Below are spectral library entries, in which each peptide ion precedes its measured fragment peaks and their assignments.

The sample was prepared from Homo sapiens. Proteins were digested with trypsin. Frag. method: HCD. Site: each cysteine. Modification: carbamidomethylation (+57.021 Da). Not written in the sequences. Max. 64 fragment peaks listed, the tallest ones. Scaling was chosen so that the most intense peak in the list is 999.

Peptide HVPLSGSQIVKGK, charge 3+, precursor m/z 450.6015
[101.0714,64] "Imm-Q"
[102.0555,99]
[105.0663,46]
[110.0717,443] "Imm-H"
[116.0169,84]
[120.0811,301]
[129.1025,564] "y_1-H2O"
[130.0865,109] "y_1-NH3"
[133.0434,66]
[136.0759,141]
[138.0664,50]
[147.1130,163] "y_1"
[152.0708,21]
[164.1183,34]
[166.0614,37]
[175.1191,383]
[183.1494,154]
[195.0879,38]
[204.1345,95] "y_2"
[208.9535,43]
[209.1398,440] "a_2"
[210.9503,53]
[211.1443,74]
[216.0981,42]
[219.1493,140]
[237.1349,377] "b_2"
[247.1443,42]
[249.1597,51]
[251.1505,54]
[277.1548,21]
[285.1351,79]
[287.1615,32] "b_6-H2O^2"
[296.1067,52]
[320.1035,36]
[320.9188,38]
[327.6882,22]
[332.2292,100] "y_3"
[339.1906,21]
[342.1562,37]
[409.8564,50]
[413.8768,77]
[414.8647,999]
[416.2302,39]
[428.1619,21]
[431.2982,131] "y_4"
[431.8499,44]
[431.8868,135]
[432.8474,58]
[432.8779,377]
[434.2431,67]
[440.6941,82]
[441.1851,299]
[447.2718,39] "b_4"
[467.8387,55]
[544.3824,146] "y_5"
[548.3299,52] "y_11-H2O^2"
[555.2994,66]
[557.3355,187] "y_11^2"
[591.3267,87] "b_6"
[654.3691,209]
[655.4202,31] "y_6-NH3"
[750.3817,22]
[806.4127,37] "b_8"
[903.5281,137] "y_9"
Confidence: 0.99

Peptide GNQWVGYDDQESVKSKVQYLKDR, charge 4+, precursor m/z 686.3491
[110.0723,78]
[120.0816,198]
[127.0508,84]
[129.1027,673]
[130.0657,142]
[130.0869,93]
[136.0762,808] "Imm-Y"
[147.1135,170]
[155.0454,97] "b_2-NH3"
[159.0922,397] "Imm-W"
[172.0721,399] "b_2"
[175.1194,999] "y_1"
[183.1506,67]
[185.0919,58]
[189.0992,74]
[193.0977,690] "internal GY-CO"
[199.1813,93]
[203.1213,162]
[213.0876,90]
[221.0926,169] "internal GY"
[226.0836,304]
[231.1139,167]
[241.1345,233]
[244.0925,62] "internal DQ"
[245.0770,139]
[249.0991,81]
[258.1609,228]
[260.1971,451]
[279.0982,64] "internal YD"
[283.1045,300] "b_3-NH3"
[287.1512,76]
[288.2042,175]
[290.1465,85] "y_2"
[300.1310,402] "b_3"
[329.1961,77]
[397.1848,91]
[402.2349,144] "internal SVKS"
[418.2436,61] "y_3"
[424.1611,368]
[441.1907,267]
[452.1659,78]
[458.2170,60] "a_4"
[469.1875,84] "b_4-NH3"
[472.2766,368]
[474.2690,307]
[486.2099,246] "b_4"
[500.3237,58]
[531.3252,206] "y_4"
[540.2552,70]
[551.2256,184]
[553.2769,66]
[568.2582,60] "b_5-NH3"
[694.3915,392] "y_5"
[725.9282,70] "y_12^2"
[785.4078,170]
[822.4471,314] "y_6"
[851.4618,58]
[921.5178,216] "y_7"
[922.5084,82]
[928.4399,64]
[1136.6335,146] "y_9"
[2538.4705,63]
[2560.7502,62]
[2666.2993,63]
Confidence: 0.90